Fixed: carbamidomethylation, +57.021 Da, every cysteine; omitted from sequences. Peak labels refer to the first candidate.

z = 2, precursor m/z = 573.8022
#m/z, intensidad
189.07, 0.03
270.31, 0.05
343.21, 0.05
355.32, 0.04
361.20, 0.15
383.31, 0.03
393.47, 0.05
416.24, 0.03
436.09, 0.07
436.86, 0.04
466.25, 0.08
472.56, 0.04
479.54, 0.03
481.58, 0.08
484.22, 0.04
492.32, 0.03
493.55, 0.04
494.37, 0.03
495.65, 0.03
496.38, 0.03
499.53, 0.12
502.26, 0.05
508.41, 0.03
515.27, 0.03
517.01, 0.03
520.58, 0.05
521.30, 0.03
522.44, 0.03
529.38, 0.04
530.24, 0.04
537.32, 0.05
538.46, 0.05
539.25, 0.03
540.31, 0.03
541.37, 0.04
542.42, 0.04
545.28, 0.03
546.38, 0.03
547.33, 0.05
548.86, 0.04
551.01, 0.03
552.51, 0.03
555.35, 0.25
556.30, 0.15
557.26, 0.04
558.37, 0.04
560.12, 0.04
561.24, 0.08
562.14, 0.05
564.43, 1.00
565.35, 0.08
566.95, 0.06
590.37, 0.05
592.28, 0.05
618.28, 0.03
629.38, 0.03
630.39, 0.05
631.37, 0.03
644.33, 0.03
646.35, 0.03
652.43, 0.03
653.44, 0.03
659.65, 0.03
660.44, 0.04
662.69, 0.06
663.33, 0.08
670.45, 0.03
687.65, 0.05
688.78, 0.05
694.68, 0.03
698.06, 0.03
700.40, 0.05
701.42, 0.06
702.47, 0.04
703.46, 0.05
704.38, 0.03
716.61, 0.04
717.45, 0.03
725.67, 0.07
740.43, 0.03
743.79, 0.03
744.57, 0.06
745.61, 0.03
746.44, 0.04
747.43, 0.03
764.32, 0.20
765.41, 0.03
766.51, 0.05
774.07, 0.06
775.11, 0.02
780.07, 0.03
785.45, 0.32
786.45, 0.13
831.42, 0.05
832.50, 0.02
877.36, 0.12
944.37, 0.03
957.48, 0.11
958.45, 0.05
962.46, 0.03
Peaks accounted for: 270.31: b3 | 383.31: b4 | 466.25: b5-H2O | 484.22: b5 | 537.32: b6-H2O | 555.35: b6 | 564.43: parent-H2O++ | 592.28: y5 | 652.43: b7-H2O | 663.33: y6 | 670.45: b7 | 764.32: y7 | 765.41: y7 iso1 | 877.36: y8
Proposed peptide: VGILTADTDNK
Match confidence: confident
Formula: C48H83N13O19; Theoretical neutral mass: 1145.5928 Da; Precursor error: -2.6 ppm; Bond coverage: 5 of 10; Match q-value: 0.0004; Residues the ladder does not order: V1-I3, T8-K11

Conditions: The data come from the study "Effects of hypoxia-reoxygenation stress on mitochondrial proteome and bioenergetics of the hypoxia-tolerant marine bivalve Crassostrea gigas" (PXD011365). Sample from Magallana gigas. Experimental condition: material: gill mitochondria; extract: phosphoprotein-enriched mitochondrial proteins. Proteins were proteolysed with trypsin. Fragment tolerance: 0.5 m/z.